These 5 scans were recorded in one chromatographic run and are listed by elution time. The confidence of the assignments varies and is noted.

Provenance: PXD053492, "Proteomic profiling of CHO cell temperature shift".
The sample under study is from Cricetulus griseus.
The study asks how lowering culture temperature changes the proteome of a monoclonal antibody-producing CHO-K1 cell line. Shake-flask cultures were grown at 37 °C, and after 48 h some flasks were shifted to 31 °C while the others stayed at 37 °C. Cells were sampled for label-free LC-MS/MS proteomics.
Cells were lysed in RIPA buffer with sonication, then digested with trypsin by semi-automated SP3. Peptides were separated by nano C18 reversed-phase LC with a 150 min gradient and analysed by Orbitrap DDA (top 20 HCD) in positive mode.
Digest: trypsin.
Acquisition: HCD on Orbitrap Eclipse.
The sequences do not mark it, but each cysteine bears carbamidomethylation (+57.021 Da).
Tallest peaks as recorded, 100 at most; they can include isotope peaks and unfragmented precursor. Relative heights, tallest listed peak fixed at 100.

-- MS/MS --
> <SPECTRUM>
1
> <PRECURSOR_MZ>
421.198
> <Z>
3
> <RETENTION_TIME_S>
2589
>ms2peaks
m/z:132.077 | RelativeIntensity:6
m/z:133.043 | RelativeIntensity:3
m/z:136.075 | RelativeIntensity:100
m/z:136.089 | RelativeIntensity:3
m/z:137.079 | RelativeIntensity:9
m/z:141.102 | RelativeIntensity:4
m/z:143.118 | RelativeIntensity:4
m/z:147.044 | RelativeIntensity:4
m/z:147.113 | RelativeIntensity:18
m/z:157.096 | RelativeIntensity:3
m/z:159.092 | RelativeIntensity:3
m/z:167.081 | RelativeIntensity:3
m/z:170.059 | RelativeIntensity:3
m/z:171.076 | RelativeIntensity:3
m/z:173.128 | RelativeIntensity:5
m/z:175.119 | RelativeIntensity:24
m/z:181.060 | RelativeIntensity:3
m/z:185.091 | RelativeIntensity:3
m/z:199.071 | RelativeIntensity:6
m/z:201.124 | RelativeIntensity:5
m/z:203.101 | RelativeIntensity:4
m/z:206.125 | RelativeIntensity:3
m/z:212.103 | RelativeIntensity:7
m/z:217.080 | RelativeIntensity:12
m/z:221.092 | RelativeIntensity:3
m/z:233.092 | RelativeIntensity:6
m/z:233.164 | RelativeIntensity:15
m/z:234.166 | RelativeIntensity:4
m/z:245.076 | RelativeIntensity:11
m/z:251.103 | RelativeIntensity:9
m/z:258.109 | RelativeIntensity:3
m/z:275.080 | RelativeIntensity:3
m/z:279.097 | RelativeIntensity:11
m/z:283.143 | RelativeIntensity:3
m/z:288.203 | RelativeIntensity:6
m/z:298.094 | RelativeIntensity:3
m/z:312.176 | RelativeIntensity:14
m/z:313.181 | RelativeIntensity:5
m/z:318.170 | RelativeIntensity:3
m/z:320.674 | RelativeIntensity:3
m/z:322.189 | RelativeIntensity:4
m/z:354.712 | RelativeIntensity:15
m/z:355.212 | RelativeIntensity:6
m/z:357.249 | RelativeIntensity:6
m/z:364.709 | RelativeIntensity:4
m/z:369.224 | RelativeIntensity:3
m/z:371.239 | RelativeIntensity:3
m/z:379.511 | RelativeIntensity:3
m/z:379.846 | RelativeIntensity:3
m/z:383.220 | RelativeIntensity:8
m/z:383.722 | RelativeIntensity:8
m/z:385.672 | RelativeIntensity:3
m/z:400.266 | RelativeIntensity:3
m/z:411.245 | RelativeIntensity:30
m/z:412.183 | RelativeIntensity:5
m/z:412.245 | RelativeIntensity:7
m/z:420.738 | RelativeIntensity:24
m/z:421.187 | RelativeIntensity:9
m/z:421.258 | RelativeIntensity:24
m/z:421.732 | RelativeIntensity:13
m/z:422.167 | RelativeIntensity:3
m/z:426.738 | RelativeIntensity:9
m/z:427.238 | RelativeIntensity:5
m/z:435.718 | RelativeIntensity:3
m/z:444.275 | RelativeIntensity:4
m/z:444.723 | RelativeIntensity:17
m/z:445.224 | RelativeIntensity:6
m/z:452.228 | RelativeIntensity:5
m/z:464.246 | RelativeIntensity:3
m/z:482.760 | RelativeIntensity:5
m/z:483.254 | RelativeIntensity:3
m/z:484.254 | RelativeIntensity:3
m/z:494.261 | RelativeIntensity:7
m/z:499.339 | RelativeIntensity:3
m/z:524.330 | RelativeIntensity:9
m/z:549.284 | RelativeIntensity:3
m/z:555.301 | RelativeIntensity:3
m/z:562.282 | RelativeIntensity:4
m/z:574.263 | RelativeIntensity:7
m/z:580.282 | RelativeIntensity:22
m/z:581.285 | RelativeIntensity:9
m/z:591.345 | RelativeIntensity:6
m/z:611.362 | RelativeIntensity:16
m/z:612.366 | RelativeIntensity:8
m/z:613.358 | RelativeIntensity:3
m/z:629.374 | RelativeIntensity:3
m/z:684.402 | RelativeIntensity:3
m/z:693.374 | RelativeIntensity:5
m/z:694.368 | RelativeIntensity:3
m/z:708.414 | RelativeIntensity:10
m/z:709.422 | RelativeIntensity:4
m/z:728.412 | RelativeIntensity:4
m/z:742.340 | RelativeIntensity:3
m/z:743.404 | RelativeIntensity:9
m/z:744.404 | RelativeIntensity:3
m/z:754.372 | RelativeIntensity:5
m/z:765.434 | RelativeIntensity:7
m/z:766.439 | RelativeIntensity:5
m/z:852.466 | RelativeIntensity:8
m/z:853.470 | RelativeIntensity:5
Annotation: 147.113 (y1 +K), 357.249 (y3 +PL), 444.275 (y4 +S), 591.345 (y5 +F), 728.412 (y6 +H), 364.709 (y6²⁺), 444.723 (y7²⁺ +C), 494.261 (y8²⁺ +V), 574.263 (y9²⁺ +C), 275.080 (b2 +NC), 435.718 (y7-H2O²⁺), 133.043 (imm C(cam)), 445.224 (y7²⁺ 13C)
Peptide call: NCVCHFSPLK
Conf.: high, 90%
Could also be: none close
PTMs: only the fixed ones | Cleavages seen: 8 of 9 | Peptide ends: one end was not made by the enzyme

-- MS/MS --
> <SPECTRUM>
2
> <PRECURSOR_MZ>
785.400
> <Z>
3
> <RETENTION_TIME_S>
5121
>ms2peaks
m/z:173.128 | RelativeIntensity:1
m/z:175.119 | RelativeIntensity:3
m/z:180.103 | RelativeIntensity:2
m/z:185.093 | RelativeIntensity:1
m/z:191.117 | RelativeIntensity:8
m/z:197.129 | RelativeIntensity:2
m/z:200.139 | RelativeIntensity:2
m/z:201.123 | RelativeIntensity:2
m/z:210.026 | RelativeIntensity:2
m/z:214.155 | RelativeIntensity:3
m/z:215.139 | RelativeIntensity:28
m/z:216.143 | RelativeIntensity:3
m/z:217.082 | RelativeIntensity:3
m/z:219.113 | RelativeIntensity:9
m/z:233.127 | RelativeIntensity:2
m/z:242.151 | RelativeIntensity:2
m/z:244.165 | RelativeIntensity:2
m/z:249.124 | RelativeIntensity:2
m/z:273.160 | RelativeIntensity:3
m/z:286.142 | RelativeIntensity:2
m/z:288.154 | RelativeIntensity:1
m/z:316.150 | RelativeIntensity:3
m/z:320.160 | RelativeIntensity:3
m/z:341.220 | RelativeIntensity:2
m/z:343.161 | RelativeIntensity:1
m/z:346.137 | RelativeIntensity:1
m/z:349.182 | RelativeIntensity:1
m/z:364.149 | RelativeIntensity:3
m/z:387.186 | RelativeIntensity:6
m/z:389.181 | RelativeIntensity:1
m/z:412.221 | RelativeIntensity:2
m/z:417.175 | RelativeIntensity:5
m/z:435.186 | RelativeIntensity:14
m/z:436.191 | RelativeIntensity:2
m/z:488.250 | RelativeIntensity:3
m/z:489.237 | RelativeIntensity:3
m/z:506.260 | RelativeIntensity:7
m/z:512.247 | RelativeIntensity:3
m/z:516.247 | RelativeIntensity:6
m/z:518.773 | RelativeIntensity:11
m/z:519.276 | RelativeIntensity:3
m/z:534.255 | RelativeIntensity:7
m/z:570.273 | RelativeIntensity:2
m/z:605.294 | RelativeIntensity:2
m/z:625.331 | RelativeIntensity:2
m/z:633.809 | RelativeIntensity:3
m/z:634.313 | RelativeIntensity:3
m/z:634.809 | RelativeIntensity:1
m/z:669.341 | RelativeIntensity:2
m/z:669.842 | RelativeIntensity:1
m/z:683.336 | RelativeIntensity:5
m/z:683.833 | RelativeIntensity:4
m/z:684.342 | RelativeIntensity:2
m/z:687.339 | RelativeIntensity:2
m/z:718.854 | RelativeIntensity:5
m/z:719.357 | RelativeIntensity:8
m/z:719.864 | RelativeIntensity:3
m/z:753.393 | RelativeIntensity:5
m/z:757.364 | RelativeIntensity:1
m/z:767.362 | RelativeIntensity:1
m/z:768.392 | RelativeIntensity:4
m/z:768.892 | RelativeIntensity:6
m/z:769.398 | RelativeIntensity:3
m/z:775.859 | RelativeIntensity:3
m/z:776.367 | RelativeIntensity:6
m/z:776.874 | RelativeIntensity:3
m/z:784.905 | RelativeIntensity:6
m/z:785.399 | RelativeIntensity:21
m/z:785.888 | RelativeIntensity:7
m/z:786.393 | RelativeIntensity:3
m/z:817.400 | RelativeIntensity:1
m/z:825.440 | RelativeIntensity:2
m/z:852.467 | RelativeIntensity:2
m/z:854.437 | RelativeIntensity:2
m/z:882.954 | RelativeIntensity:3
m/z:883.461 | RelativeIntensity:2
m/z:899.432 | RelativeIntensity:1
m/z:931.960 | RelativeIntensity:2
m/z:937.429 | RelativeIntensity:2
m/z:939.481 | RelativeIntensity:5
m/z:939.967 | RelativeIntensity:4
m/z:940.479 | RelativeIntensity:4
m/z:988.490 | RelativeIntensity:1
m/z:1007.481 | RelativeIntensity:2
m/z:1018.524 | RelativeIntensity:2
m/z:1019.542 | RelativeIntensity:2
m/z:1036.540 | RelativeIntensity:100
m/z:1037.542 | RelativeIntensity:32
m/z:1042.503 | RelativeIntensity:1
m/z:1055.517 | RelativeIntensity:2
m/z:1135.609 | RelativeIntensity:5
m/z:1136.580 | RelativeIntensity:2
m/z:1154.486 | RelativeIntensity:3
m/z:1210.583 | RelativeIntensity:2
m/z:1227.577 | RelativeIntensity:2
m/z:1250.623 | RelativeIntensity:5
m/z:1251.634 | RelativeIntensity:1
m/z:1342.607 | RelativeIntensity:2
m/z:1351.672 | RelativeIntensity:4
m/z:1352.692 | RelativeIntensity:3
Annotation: 215.139 (y2 +PV), 817.400 (y7), 534.255 (b11²⁺), 605.294 (b13²⁺ +AA), 633.809 (b14²⁺ +G), 683.336 (b15²⁺ +V), 718.854 (b16²⁺ +A), 768.392 (b17²⁺ +V), 939.481 (b20²⁺ +LDN), 197.129 (y2-H2O), 899.432 (y8-NH3), 216.143 (y2 13C), 634.313 (b14²⁺ 13C), 634.809 (b14²⁺ 13C2), 683.833 (b15²⁺ 13C), 719.357 (b16²⁺ 13C), 719.864 (b16²⁺ 13C2), 768.892 (b17²⁺ 13C), 769.398 (b17²⁺ 13C2)
Peptide call: TKATEHADGGVAAGVAVLDNPYPV via the M+2 peak
Conf.: high, 90%
Could also be: none close
PTMs: none | Cleavages seen: 8 of 23

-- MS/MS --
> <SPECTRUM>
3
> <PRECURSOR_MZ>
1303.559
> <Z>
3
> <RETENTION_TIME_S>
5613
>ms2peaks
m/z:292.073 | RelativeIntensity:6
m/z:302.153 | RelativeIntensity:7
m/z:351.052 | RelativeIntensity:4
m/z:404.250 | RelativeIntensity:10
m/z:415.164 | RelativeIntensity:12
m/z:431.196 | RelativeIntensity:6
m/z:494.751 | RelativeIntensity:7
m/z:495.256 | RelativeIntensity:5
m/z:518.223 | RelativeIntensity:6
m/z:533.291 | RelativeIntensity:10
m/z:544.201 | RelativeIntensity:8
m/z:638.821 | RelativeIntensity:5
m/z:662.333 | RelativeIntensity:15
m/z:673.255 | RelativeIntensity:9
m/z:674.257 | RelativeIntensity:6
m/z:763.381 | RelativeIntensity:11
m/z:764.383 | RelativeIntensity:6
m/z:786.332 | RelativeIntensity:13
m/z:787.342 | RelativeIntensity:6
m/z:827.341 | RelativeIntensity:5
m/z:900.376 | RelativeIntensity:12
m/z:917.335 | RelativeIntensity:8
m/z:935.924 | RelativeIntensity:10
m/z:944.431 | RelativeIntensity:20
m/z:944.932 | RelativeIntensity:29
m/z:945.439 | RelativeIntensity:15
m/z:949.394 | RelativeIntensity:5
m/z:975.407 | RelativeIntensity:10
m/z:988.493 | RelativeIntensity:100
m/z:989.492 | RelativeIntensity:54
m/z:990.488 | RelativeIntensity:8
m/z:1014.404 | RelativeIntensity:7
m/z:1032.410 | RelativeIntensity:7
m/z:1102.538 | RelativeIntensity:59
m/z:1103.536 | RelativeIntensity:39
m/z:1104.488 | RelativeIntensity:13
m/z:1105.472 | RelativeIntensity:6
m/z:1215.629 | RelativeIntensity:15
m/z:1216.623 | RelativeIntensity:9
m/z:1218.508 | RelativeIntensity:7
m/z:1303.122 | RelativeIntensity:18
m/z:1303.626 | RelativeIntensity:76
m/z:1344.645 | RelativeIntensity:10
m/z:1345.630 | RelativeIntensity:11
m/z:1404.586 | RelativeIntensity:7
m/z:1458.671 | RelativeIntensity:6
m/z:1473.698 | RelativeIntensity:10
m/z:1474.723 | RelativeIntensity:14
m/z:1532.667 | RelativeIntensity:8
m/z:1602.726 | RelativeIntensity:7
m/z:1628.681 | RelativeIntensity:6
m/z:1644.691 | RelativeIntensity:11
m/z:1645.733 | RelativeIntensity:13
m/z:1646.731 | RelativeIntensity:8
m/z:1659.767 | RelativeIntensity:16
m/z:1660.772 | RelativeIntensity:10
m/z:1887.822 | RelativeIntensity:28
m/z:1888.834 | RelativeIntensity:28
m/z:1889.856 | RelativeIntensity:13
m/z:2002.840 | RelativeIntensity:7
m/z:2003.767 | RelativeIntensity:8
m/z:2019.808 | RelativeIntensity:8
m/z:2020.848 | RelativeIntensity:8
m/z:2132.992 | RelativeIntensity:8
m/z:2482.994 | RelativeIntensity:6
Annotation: 404.250 (y4), 533.291 (y5 +E), 662.333 (y6 +E), 763.381 (y7 +T), 988.493 (y9 +PQ), 494.751 (y9²⁺), 1102.538 (y10 +N), 1215.629 (y11 +I), 1344.645 (y12 +E), 1473.698 (y13 +E), 1602.726 (y14 +E), 1659.767 (y15 +G), 944.431 (y17²⁺ +PM), 302.153 (b3 +MAV), 431.196 (b4 +E), 518.223 (b5 +S), 975.407 (b10), 935.924 (y17-NH3²⁺), 1628.681 (b16-NH3), 2003.767 (b19-NH3), 415.164 (int(EPMG)), 495.256 (y9²⁺ 13C), 764.383 (y7 13C), 944.932 (y17²⁺ 13C), 945.439 (y17²⁺ 13C2), 989.492 (y9 13C), 990.488 (y9 13C2), 1103.536 (y10 13C), 1216.623 (y11 13C), 1660.772 (y15 13C)
Peptide call: MAVESPSDSAEN[Deamidated]GQQIMDEPMGEEEINPQTEEGSIK via the M+1 peak
Conf.: low, 60%
Could also be: MAVESPSDSAENGQQIMDEPMGEEEINPQTEEGSIK via the M+2 peak - very low, 20%; MAVESPSDSAENGQ[Deamidated]QIMDEPMGEEEINPQTEEGSIK via the M+1 peak - very low, 5%; MAVESPSDSAENGQQ[Deamidated]IMDEPMGEEEINPQTEEGSIK via the M+1 peak - very low, 5%
Either deamidation, or the instrument picked a heavier isotope.

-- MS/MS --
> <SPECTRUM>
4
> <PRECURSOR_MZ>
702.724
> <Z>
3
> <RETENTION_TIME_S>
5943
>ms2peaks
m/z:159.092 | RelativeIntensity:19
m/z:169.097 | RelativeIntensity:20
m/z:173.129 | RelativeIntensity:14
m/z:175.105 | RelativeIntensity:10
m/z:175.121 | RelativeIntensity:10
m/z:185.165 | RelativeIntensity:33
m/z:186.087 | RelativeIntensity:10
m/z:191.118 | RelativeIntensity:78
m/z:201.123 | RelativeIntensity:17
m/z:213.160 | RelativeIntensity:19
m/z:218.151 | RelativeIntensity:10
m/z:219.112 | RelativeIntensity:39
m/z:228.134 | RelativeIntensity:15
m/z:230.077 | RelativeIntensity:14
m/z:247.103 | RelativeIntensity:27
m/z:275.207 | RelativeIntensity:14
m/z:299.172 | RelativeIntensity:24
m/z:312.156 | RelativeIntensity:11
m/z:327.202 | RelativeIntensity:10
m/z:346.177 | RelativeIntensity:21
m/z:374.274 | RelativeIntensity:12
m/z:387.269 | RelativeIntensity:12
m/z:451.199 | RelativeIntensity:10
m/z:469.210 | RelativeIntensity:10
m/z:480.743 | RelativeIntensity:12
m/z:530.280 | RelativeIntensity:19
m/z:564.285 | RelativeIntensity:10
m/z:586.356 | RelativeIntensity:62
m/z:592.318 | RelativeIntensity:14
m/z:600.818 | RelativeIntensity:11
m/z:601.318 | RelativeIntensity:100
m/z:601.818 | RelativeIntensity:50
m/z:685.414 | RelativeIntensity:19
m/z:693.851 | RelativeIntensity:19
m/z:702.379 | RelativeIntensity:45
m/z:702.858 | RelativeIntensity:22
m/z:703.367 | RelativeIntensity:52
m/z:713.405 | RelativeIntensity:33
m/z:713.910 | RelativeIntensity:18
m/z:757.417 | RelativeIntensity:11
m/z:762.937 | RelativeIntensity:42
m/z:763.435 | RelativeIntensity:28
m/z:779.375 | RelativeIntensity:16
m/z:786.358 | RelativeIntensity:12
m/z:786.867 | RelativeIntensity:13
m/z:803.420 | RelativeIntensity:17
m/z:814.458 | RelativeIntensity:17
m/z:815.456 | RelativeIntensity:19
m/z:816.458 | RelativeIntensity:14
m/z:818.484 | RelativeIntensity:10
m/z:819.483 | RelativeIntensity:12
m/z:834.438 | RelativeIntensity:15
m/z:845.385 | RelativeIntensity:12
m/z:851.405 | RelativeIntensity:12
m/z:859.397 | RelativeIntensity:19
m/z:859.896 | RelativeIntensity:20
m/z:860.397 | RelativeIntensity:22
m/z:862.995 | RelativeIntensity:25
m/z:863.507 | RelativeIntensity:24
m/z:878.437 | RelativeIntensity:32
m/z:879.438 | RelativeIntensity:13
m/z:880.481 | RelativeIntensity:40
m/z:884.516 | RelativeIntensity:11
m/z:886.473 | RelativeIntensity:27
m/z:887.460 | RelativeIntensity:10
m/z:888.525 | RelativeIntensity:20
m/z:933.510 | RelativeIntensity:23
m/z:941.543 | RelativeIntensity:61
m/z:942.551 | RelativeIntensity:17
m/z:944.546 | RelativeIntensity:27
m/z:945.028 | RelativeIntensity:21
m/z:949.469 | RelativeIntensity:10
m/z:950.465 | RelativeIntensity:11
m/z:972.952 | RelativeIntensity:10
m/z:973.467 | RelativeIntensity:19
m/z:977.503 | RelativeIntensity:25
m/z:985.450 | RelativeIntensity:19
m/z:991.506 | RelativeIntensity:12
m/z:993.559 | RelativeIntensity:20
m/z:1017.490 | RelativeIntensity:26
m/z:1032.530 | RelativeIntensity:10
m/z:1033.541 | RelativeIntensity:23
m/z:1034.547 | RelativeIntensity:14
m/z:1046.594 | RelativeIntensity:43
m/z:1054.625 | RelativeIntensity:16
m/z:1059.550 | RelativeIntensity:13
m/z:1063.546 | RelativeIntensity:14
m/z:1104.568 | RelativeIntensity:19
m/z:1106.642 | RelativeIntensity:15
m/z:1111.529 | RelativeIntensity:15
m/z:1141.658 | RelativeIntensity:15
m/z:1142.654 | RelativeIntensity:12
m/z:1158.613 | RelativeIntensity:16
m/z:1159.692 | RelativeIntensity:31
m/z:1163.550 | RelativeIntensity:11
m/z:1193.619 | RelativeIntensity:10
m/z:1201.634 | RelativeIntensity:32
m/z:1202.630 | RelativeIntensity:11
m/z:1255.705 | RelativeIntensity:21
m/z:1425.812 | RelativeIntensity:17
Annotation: 275.207 (y2 +KK), 374.274 (y3 +V), 586.356 (y5 +PD), 685.414 (y6 +V), 884.516 (y8 +AQ), 941.543 (y9 +G), 1054.625 (y10 +L), 1141.658 (y11 +S), 1255.705 (y12 +N), 1425.812 (y14 +GL), 713.405 (y14²⁺), 762.937 (y15²⁺ +V), 819.483 (y16²⁺ +I), 862.995 (y17²⁺ +S), 944.546 (y18²⁺ +Y), 219.112 (b2 +AF), 469.210 (b4 +YS), 451.199 (b4-H2O), 564.285 (b5-H2O), 191.118 (a2), 299.172 (int(AQV)), 312.156 (int(VPD)), 713.910 (y14²⁺ 13C), 763.435 (y15²⁺ 13C), 942.551 (y9 13C), 1142.654 (y11 13C)
Peptide call: AFYSIVGLNSLGAQVPDVKK
Conf.: very high, 99%
Could also be: none close
PTMs: none | Cleavages seen: 14 of 19 | Peptide ends: one end was not made by the enzyme

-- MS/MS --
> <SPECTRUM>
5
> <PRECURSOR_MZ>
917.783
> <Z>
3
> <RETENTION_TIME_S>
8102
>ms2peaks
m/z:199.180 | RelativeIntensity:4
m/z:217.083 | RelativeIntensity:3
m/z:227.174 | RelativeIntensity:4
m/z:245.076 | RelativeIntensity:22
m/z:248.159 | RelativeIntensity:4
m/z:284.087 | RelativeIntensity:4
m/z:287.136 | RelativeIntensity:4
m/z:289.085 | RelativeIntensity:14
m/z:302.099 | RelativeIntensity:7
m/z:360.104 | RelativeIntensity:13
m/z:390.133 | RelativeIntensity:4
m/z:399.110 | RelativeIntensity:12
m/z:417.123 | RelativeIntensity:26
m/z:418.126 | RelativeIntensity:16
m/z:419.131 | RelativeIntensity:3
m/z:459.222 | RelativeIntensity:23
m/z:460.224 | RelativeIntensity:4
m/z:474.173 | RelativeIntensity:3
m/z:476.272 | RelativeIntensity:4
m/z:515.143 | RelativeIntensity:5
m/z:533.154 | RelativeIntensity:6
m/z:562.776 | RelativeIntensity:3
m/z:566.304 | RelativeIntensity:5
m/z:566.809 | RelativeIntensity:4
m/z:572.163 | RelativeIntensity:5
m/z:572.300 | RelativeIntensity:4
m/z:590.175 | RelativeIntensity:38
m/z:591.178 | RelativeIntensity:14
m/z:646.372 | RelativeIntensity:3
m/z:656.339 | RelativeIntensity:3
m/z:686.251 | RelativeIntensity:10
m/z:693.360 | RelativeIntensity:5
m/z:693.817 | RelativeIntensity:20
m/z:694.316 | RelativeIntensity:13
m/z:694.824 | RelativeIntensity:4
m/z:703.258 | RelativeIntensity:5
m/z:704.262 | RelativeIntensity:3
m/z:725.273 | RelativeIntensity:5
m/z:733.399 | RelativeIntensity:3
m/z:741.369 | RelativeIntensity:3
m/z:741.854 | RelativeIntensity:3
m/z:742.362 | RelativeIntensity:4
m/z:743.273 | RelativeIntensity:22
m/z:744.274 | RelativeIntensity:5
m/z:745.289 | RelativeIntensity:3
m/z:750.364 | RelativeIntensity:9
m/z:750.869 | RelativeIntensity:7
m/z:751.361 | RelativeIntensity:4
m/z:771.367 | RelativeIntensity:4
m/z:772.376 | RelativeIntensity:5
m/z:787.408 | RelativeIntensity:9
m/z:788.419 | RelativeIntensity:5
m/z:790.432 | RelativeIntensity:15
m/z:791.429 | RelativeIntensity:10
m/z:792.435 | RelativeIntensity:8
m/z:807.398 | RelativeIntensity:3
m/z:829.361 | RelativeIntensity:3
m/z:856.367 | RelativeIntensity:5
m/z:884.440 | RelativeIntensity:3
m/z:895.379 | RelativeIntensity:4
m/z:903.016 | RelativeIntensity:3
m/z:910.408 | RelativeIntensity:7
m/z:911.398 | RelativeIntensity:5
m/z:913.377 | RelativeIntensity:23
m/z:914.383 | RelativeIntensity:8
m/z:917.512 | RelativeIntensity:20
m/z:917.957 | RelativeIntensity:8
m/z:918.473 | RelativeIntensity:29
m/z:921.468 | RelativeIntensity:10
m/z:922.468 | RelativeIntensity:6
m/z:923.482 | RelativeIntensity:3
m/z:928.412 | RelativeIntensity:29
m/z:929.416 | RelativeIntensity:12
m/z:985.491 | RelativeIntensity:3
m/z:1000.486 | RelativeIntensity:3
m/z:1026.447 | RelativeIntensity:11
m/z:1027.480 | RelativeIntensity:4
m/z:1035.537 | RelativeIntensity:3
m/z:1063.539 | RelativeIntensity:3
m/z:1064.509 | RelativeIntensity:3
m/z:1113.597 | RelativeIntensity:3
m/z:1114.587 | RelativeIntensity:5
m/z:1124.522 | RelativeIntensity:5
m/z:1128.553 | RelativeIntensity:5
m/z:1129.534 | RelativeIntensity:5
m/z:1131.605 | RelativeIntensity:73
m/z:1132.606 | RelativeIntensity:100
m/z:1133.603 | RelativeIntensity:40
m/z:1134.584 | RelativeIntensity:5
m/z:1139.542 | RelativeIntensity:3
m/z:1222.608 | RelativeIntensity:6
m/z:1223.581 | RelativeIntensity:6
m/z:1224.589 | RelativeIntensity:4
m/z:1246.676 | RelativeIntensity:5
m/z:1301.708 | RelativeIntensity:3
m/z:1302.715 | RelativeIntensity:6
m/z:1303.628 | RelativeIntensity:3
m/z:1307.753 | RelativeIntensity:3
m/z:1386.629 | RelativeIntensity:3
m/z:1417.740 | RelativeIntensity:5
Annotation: 474.173 (y4), 686.251 (y6 +PD), 743.273 (y7 +G), 856.367 (y8 +I), 913.377 (y9 +G), 1026.447 (y10 +L), 1139.542 (y11 +I), 1134.584 (y21²⁺), 829.361 (b7), 928.412 (b8 +V), 1124.522 (b10 +PV), 562.776 (b10²⁺), 1386.629 (b12 +FD), 693.817 (b12²⁺), 750.364 (b13²⁺ +L), 725.273 (y7-H2O), 895.379 (y9-H2O), 910.408 (b8-H2O), 911.398 (b8-NH3), 741.369 (b13-H2O²⁺), 741.854 (b13-NH3²⁺), 459.222 (int(PVFD)), 460.224 (int(PVFD) 13C), 694.316 (b12²⁺ 13C), 694.824 (b12²⁺ 13C2), 742.362 (b13-NH3²⁺ 13C), 744.274 (y7 13C), 750.869 (b13²⁺ 13C), 914.383 (y9 13C), 929.416 (b8 13C)
Peptide call: QAFHEDTVPVFDLLILGIGPDGHTC
Conf.: very high, 99%
Could also be: none close
PTMs: only the fixed ones | Cleavages seen: 13 of 24 | Peptide ends: one end was not made by the enzyme